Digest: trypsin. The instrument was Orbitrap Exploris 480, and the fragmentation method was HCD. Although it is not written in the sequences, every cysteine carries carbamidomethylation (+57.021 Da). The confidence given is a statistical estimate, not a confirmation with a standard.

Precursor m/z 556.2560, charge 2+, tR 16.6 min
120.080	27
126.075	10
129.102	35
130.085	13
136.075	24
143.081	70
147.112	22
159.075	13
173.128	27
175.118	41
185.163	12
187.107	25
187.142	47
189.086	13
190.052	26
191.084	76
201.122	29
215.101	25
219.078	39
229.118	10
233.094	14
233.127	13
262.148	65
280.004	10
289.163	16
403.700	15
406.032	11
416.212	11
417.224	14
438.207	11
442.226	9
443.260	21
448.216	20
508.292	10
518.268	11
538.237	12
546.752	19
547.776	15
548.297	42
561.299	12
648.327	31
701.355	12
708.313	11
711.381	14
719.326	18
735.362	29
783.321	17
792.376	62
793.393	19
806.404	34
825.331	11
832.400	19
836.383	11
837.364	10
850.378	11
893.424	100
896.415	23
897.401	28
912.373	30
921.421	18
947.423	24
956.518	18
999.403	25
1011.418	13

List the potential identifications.
SMTGSSLADSR
Certainty: almost certain, 99%

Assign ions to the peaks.
y9	893.42
a2	191.08
y2	262.15
y8	792.38
y1	175.12
b2	219.08
y6	648.33
y7	735.36
y4	448.22
y5	561.30
y9-H2O++	438.21
b9	850.38

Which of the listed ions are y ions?
y1, y2, y4, y5, y6, y7, y8 and y9.

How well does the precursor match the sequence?
That is an error of -0.1 ppm, since the calculated m/z is 556.2560.

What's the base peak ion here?
At m/z 893.424 the ion is y9, which denotes the last 9 residues (TGSSLADSR), charge 1+.

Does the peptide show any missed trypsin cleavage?
Missed sites: 0.